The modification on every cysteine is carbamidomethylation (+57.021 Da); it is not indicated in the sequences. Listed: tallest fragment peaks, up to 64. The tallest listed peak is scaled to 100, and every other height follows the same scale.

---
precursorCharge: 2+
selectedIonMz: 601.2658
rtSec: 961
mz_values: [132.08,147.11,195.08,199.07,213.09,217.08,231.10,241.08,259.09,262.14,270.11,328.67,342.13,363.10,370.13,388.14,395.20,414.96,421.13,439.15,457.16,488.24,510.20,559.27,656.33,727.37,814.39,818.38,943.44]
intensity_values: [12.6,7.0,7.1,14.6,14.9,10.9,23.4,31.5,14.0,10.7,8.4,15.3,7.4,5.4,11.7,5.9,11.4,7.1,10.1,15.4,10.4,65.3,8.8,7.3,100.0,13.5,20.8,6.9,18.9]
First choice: EEESAPAPEDK
Confidence: 99%
Other candidates: none close
Formula: C49H76N12O23
Mass error: +2.0 ppm
Share of listed intensity explained: 81%
Bond coverage: 8 of 10
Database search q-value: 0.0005
Source protein: DNA, SC003 (AO090003000053, Q2UMC6)
Location: 252-262
Species: Aspergillus oryzae
Cleavage: one end was not made by the enzyme
Residues the ladder does not order: P8-E9
Assigned peaks: 147.11 = y1, 199.07 = int ES-H2O, 217.08 = int ES, 231.10 = a2, 241.08 = b2-H2O, 259.09 = b2, 262.14 = y2, 328.67 = y6^2, 342.13 = int PED, 370.13 = b3-H2O, 388.14 = b3, 395.20 = int PAPE, 457.16 = b4-H2O, 488.24 = y4, 559.27 = y5, 656.33 = y6, 727.37 = y7, 814.39 = y8, 943.44 = y9

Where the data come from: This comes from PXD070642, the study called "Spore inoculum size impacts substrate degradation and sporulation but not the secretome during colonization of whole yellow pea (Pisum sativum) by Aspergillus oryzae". Organisms in this study: Lathyrus oleraceus and Aspergillus oryzae RIB40. Sample details: material: aqueous extract of colonized pea; time: 7 days; medium: whole yellow pea (solid-state fermentation). Digestion of the proteins employed trypsin. MS/MS acquired on Orbitrap Exploris 480.